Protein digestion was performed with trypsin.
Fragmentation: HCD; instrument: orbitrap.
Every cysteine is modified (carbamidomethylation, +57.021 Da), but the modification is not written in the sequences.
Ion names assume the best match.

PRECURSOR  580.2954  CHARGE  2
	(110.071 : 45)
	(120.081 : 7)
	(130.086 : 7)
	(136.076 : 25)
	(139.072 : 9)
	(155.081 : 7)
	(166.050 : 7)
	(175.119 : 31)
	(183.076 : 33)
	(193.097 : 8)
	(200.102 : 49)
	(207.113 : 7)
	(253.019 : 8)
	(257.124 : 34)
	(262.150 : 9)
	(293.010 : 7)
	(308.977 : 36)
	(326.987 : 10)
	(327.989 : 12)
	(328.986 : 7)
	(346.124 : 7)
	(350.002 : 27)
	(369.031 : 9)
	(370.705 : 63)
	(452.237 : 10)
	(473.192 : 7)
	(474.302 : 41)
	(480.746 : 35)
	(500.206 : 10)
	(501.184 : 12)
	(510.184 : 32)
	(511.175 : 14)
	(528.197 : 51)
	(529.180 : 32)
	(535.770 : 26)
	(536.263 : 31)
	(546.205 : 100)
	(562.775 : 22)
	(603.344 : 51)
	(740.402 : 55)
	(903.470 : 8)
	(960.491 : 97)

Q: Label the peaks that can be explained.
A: y1 at 175.12, y2 at 262.15, y4 at 474.30, y5 at 603.34, y6 at 740.40, y6++ at 370.71, y7 at 903.47, y7++ at 452.24, y8 at 960.49, y8++ at 480.75, b2 at 200.10, b3 at 257.12, y9-H2O++ at 535.77, y9-NH3++ at 536.26, b2-NH3 at 183.08, Imm-H at 110.07, Imm-Y at 136.08

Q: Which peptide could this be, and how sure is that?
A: AQGYHELVSR
Probability correct: 0.99
Also possible: -

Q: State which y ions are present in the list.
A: y1, y2, y4, y5, y6, y7 and y8.

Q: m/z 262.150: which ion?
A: The ion at m/z 262.150 is y2, corresponding to the last 2 residues (SR), charge 1+.

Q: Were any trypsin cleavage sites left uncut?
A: No site was missed.

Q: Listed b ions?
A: b2 and b3.